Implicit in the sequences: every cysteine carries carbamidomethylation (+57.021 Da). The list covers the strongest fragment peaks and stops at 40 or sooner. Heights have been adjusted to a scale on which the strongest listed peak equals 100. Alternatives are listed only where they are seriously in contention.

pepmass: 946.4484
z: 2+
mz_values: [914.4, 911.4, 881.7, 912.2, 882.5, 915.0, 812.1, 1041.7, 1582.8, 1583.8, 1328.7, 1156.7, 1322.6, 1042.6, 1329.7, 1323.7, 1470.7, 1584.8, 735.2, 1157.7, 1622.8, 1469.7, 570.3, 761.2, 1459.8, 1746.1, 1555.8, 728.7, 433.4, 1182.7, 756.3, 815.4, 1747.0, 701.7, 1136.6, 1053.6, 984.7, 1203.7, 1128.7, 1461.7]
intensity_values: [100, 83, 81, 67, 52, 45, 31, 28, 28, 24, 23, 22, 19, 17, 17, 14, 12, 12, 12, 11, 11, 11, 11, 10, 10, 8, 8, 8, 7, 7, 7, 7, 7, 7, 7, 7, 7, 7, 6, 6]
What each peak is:
m/z 433.4: b4
m/z 570.3: y4
m/z 756.3: y6
m/z 812.1: y13^2+
m/z 911.4: y15^2+
m/z 1041.7: y8
m/z 1042.6: y8 iso1
m/z 1136.6: b10
m/z 1156.7: y9
m/z 1157.7: y9 iso1
m/z 1322.6: b12
m/z 1323.7: b12 iso1
m/z 1328.7: y11
m/z 1329.7: y11 iso1
m/z 1459.8: y12
m/z 1469.7: b13
m/z 1582.8: b14
m/z 1583.8: b14 iso1
m/z 1622.8: y13
Proposed sequence: AVVYMGDDERGEFIYK
Chance of being right: 99%
Modified residues: none | Formula: C85H126N20O27S | Monoisotopic mass: 1890.8822 Da | Error: +0.0 ppm | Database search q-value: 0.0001 | Order not shown by the fragments: G6-D7, E9-R10, G11-E12, Y15-K16

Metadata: Protein digestion was performed with trypsin. Mass spectrometer used: LTQ Orbitrap Velos. Fragment masses are of low resolution, good to about 0.5 m/z.